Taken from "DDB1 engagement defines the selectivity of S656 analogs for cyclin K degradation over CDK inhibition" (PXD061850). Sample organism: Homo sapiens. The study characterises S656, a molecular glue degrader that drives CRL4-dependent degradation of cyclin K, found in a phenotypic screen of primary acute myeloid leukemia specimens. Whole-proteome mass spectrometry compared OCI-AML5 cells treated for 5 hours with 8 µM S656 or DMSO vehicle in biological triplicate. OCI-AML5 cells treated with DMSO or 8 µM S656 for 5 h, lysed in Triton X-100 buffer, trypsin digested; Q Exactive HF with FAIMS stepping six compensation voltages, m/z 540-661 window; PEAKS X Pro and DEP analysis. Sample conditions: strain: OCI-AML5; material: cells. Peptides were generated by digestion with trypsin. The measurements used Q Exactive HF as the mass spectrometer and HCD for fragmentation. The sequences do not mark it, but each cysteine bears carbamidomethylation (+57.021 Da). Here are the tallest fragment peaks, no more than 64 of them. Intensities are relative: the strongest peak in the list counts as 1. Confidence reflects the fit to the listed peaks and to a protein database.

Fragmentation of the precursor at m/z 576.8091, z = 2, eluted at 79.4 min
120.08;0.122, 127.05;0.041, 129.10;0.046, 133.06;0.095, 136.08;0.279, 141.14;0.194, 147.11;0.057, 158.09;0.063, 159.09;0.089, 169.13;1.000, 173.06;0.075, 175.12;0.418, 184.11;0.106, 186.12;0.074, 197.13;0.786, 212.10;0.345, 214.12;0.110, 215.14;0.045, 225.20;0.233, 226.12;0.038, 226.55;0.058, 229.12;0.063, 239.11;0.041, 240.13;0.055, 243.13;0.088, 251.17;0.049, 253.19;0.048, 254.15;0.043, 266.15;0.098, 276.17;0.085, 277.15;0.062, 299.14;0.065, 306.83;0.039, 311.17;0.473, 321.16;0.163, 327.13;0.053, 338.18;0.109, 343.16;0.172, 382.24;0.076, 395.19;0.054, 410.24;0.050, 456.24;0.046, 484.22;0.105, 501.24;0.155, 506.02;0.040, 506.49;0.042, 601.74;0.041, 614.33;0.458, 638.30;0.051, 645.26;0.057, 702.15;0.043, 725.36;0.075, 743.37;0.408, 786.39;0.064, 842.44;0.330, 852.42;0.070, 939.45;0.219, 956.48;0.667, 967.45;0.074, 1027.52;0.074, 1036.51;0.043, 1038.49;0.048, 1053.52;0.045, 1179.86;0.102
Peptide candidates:
* (+26.02)-VANVELYYR: 85%
* something unlisted: 15%
Share of listed intensity explained: 71%
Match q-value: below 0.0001
Protein match: Clathrin heavy chain 1 (CLTC, Q00610)
Species: Homo sapiens
Order not shown by the fragments: none
Assigned peaks: {"y1": 175.12, "y2": 338.18, "y3": 501.24, "y4": 614.33, "y5": 743.37, "y6": 842.44, "y7": 956.48, "y8": 1027.52, "b2": 197.13, "b3": 311.17, "b4": 410.24, "y1-NH3": 158.09, "y2-NH3": 321.16, "y3-NH3": 484.22, "y5-H2O": 725.36, "y7-NH3": 939.45, "a2": 169.13, "a4": 382.24, "int. NV-CO": 186.12, "int. NV": 214.12, "int. EL-CO": 215.14, "int. VE": 229.12, "int. EL": 243.13, "int. LY": 277.15, "int. YY-CO": 299.14, "int. YY": 327.13, "int. NVE": 343.16, "int. NVEL": 456.24, "Imm-Y": 136.08}